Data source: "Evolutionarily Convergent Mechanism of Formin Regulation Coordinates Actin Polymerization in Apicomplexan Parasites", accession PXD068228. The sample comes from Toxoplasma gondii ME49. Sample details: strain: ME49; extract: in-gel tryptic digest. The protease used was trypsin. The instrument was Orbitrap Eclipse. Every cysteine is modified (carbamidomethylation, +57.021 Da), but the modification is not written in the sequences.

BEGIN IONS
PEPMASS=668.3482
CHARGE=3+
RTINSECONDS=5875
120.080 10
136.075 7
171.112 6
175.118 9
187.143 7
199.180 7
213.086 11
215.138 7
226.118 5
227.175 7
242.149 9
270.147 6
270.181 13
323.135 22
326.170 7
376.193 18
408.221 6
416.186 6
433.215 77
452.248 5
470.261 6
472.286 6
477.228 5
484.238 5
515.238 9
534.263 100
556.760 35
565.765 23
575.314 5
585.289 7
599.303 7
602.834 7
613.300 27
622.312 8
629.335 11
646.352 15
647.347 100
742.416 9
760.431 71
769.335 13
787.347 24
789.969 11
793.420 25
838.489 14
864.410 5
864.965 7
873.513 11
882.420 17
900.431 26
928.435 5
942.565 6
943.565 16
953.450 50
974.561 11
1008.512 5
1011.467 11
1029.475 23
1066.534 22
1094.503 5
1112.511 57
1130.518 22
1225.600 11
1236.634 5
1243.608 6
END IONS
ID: TPATVDDSLETLLLTGGGSR - 0.95
Chemical formula: C84H143N23O33
Theoretical neutral mass: 2002.0219 Da
Precursor mass error: +0.5 ppm
Matched intensity: 63%
Backbone bonds with an ion: 13 of 19
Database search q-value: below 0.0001
Organism: Toxoplasma gondii
Precursor neutral mass: 2002.023 Da
Residues the ladder does not order: T1-A3, T4-V5, D7-S8, G17-S19
Fragment annotation:
175.118 → y(1)
376.193 → y(4)
433.215 → y(5)
534.263 → y(6)
647.347 → y(7)
760.431 → y(8)
873.513 → y(9)
974.561 → y(10)
270.147 → b(3)
470.261 → b(5)
585.289 → b(6)
787.347 → b(8)
900.431 → b(9)
1029.475 → b(10)
1130.518 → b(11)
1243.608 → b(12)
416.186 → y(5)-NH3
629.335 → y(7)-H2O
742.416 → y(8)-H2O
452.248 → b(5)-H2O
769.335 → b(8)-H2O
882.420 → b(9)-H2O
1011.467 → b(10)-H2O
1112.511 → b(11)-H2O
1225.600 → b(12)-H2O
171.112 → a(2)
242.149 → a(3)
187.143 → int. TL-CO
199.180 → int. LL-CO
215.138 → int. TL
227.175 → int. LL
484.238 → int. PATVD